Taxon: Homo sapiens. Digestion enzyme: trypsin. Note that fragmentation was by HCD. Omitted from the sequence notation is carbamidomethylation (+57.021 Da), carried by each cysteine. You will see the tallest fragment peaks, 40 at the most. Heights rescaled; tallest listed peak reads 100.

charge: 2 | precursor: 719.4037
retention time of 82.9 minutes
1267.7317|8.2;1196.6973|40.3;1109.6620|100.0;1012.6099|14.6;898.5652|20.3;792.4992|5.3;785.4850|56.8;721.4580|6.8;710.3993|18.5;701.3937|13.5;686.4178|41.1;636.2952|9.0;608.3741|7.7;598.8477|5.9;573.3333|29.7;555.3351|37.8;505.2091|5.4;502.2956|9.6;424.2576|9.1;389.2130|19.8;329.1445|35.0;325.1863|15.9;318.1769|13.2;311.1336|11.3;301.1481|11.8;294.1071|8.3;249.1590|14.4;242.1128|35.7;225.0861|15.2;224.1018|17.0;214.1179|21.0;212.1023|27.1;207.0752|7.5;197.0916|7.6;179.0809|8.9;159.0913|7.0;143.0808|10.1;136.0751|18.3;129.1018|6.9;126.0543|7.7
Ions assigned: y3 +GNK (318.1769), y4 +A (389.2130), y5 +L (502.2956), y6 +A (573.3333), y7 +I (686.4178), y8 +V (785.4850), y9 +I (898.5652), y10 +N (1012.6099), y11 +P (1109.6620), y11 2+ (555.3351), y12 +S (1196.6973), y12 2+ (598.8477), y13 +A (1267.7317), b2 +[+42.0106]-QA (242.1128), b3 +S (329.1445), y1-H2O (129.1018), b2-H2O (224.1018), b2-NH3 (225.0861), b3-H2O (311.1336), b6-NH3 (636.2952), a1 (143.0808), a2 (214.1179), a3 (301.1481), parent-H2O 2+ (710.3993), int. PN (212.1023), int. PNI (325.1863), int. PNIVIA (608.3741)
Peptide candidates:
1. [+42.0106]-QASPNIVIALAGNK | 0.99
Precursor mass error: -4.1 ppm
Share of listed intensity explained: 84%
Backbone bonds with an ion: 11 of 13
Source protein: Ras-related protein Rab-5C (RAB5C, P51148)
Position in protein: 122-135
Organism: Homo sapiens
Precursor neutral mass: 1436.793 Da